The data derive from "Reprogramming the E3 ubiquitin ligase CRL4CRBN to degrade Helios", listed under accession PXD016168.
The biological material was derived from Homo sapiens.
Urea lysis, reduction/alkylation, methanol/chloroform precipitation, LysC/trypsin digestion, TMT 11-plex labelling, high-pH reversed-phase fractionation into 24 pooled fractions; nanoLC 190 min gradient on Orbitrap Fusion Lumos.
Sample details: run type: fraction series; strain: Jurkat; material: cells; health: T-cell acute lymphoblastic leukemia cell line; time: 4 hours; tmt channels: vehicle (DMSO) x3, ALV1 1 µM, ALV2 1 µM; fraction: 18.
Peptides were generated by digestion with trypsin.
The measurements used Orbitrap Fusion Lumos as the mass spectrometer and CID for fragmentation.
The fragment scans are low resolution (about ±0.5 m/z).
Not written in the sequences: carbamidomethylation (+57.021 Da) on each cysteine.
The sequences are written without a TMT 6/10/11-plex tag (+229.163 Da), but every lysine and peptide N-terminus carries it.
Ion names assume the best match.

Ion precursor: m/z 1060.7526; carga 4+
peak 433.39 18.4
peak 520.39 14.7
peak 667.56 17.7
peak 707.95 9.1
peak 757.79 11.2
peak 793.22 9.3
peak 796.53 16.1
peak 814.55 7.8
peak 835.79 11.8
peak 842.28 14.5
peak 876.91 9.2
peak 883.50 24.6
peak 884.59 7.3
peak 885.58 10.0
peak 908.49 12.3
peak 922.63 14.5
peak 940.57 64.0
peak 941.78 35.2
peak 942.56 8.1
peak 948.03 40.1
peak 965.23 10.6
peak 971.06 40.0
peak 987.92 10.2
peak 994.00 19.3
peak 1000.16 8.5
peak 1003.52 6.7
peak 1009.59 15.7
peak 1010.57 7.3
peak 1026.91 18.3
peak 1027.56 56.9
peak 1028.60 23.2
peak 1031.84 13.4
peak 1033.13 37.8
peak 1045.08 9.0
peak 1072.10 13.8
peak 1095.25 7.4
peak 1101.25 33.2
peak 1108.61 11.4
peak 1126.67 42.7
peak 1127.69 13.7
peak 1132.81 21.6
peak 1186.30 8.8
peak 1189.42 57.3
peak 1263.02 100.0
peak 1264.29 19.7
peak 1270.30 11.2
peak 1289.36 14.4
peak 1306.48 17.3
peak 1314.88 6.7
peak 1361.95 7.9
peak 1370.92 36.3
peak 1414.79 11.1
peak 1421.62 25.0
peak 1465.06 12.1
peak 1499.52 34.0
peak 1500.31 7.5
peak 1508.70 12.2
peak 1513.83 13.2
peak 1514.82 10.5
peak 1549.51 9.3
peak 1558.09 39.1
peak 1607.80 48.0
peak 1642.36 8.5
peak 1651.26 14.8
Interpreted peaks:
433.39: y2
520.39: y3
667.56: y4
796.53: y5
883.50: y6
940.57: y7
1027.56: y8
1126.67: y9
814.55: b5
885.58: b6
1414.79: b11
707.95: b11^2
1513.83: b12
1031.84: b17^2
1132.81: b19^2
1189.42: b20^2
1263.02: b21^2
1306.48: b22^2
1370.92: b23^2
1421.62: b24^2
1465.06: b25^2
1558.09: b27^2
1651.26: b29^2
922.63: y7-H2O
1009.59: y8-H2O
1108.61: y9-H2O
1361.95: b23-H2O^2
1499.52: b26-H2O^2
884.59: y6 iso1
1028.60: y8 iso1
1127.69: y9 iso1
1514.82: b12 iso1
Sequence: EQAQQAGLDDEVPHGQESDLFSETSSVVSGSEM[Oxidation]SGK (99%)
PTMs: oxidation on M33; Precursor error: +0.2 ppm; Residues whose order the peaks leave open: E1-Q5, G7-E11, P13-E17, S18-D19, S26-V27, G35-K36